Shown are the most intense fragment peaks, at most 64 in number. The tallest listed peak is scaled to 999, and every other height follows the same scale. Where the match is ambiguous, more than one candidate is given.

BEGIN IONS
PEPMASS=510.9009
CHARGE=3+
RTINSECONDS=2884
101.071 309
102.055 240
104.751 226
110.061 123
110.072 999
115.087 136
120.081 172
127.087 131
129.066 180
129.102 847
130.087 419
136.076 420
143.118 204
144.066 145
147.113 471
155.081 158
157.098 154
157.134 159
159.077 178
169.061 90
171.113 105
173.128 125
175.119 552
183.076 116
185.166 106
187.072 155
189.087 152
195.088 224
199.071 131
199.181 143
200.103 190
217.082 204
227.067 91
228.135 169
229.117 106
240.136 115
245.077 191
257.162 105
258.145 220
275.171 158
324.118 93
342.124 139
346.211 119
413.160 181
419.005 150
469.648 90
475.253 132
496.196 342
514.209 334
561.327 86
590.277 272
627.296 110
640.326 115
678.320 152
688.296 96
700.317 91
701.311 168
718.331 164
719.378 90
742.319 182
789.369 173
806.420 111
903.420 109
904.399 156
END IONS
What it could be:
  HGM[+15.9949]ATLDAQDEAQK | 99%
Mods: oxidation on M3 | Explained intensity: 62% | Bonds covered: 12 of 13 | Taxon: Bordetella bronchiseptica | Precursor neutral mass: 1529.681 Da | Order not fixed by the main ion series: H1-G2
Annotated peaks:
- H immonium, 110.072
- y1-H2O, 129.102
- y1, 147.113
- y1-NH3, 130.087
- b5-H2O, 496.196
- b5, 514.209
- Q immonium, 101.071
- y5, 590.277
- E immonium, 102.055
- b2, 195.088
- y2-NH3, 258.145
- internal DE-CO, 217.082
- internal DE, 245.077
- internal AQ, 200.103
- b7, 742.319
- b4, 413.160
- internal DA-CO, 159.077
- y7, 789.369
- y6-NH3, 701.311
- y6, 718.331
- y2, 275.171
- y8, 904.399
- internal DA, 187.072
- b7-CH4SO, 678.320
- b3, 342.124
- y4, 475.253
- y3, 346.211
- b6, 627.296
- internal LD, 229.117
- y2-H2O, 257.162
- b3-H2O, 324.118
- y6-H2O, 700.317
- internal DE-H2O, 227.067

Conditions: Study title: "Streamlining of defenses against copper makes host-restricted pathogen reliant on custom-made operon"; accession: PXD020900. Organism(s): Bordetella bronchiseptica. Recorded for this sample: material: cells; medium: Stainer-Scholte medium. Peptides were generated by digestion with trypsin. Instrument of acquisition: Q Exactive.